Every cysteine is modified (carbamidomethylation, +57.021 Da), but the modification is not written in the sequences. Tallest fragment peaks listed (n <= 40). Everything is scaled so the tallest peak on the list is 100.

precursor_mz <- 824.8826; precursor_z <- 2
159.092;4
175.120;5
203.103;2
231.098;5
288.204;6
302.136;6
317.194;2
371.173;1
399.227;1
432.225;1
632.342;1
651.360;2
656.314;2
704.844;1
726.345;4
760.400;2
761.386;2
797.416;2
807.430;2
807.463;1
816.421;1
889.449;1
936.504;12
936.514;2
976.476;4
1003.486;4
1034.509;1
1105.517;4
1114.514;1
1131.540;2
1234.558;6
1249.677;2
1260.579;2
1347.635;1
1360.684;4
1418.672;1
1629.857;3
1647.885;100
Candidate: TEALEESEQTVDAAR
Est. probability: 99%
Modified residues: none
Calculated monoisotopic mass: 1647.7588 Da
Error: -4.9 ppm
Backbone bonds with an ion: 11 of 14
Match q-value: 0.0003
From protein: Large Ala/Glu-rich protein (SRIMR7_12445, A0ABY3YYP5)
Residues: 1143-1157
Organism: Streptomyces rimosus
Neutral mass: 1647.751 Da
Order not fixed by the main ion series: T1-E2, T10-V11
Peak annotations:
- y1, 175.12
- y3, 317.19
- y4, 432.23
- y6, 632.34
- y7, 760.40
- y8, 889.45
- y9, 976.48
- y10, 1105.52
- y11, 1234.56
- y12, 1347.64
- y13, 1418.67
- b2, 231.10
- b3, 302.14
- a2, 203.10

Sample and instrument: The sample originates from Streptomyces rimosus subsp. rimosus. Conditions of this sample: material: cells. The digestion used trypsin. Acquisition instrument: Q Exactive HF. Fragment peaks have been charge-reduced to 1+ wherever their charge could be determined.